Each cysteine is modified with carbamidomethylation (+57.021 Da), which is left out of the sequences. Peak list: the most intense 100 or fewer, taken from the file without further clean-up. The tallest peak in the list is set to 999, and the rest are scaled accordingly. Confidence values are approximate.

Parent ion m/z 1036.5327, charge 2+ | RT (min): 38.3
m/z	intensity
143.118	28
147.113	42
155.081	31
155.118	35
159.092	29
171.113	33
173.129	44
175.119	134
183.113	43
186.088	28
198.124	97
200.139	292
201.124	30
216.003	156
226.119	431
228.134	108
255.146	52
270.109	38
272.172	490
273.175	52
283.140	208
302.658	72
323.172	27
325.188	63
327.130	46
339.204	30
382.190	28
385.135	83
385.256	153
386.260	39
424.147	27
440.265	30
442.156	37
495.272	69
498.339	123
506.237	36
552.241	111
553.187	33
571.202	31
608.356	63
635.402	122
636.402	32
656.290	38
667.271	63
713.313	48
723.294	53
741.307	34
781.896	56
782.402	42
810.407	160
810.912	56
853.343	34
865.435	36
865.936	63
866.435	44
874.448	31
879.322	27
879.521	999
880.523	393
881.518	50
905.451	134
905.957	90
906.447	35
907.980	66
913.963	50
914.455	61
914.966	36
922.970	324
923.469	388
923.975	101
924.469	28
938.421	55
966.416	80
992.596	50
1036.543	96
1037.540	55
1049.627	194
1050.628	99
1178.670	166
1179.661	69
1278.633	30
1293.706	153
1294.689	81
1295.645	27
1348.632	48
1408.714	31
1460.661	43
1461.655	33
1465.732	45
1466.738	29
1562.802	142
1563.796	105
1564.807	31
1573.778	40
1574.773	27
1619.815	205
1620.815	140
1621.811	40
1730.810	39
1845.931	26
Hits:
  NLPQGPGDDEGIPFHLIPR 0.99
PTMs: none | Formula: C93H142N26O28 | Calculated monoisotopic mass: 2071.0487 Da | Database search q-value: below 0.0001 | Protein: Polypeptide N-acetylgalactosaminyltransferase (EmuJ_001035700, A0A068YH42) | Residues: 143-161 | Taxon: Echinococcus multilocularis | Precursor neutral mass: 2071.051 Da
Explained peaks: 143.118 (internal-GI-CO), 155.081 (internal-GP), 171.113 (internal-GI), 175.119 (y1), 186.088 (internal-QG), 198.124 (internal-PQ-CO), 200.139 (a2), 226.119 (internal-PQ), 228.134 (b2), 255.146 (y2-NH3), 270.109 (internal-PGD), 272.172 (y2), 273.175 (y2 isotope), 283.140 (internal-PQG), 325.188 (b3), 327.130 (internal-GPGD), 339.204 (internal-LPQ), 382.190 (internal-PFH), 385.135 (internal-PGDD), 385.256 (y3), 386.260 (y3 isotope), 495.272 (internal-IPFH), 498.339 (y4), 552.241 (internal-PQGPGD), 571.202 (internal-PGDDEG), 608.356 (internal-PFHLI), 635.402 (y5), 636.402 (y5 isotope), 781.896 (y14++), 782.402 (y14++ isotope), 810.407 (y15++), 810.912 (y15++ isotope), 865.435 (y16-H2O++), 865.936 (y16-NH3++), 866.435 (y16-NH3++ isotope), 874.448 (y16++), 879.521 (y7), 880.523 (y7 isotope), 913.963 (y17-H2O++), 922.970 (y17++), 923.469 (y17++ isotope), 923.975 (y17++ 2nd isotope), 924.469 (y17++ 3rd isotope), 992.596 (y8), 1049.627 (y9), 1050.628 (y9 isotope), 1178.670 (y10), 1293.706 (y11), 1408.714 (y12), 1465.732 (y13), 1466.738 (y13 isotope), 1562.802 (y14), 1563.796 (y14 isotope), 1564.807 (y14 2nd isotope), 1619.815 (y15), 1620.815 (y15 isotope), 1621.811 (y15 2nd isotope)

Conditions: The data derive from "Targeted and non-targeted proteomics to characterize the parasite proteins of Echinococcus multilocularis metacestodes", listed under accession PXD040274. The material is from Echinococcus multilocularis. The study characterises the proteome of in vitro grown Echinococcus multilocularis metacestodes, comparing vesicle tissue, vesicle fluid and conditioned culture medium, plus vesicle fluid from infected mice, and uses targeted proteomics to follow uptake of HA-tagged antigen B subunits. Recorded for this sample: material: metacestode vesicle tissue; method: nanoLC C18, Q Exactive, data-dependent label-free. Peptides were generated by digestion with trypsin. The data were collected using HCD fragmentation.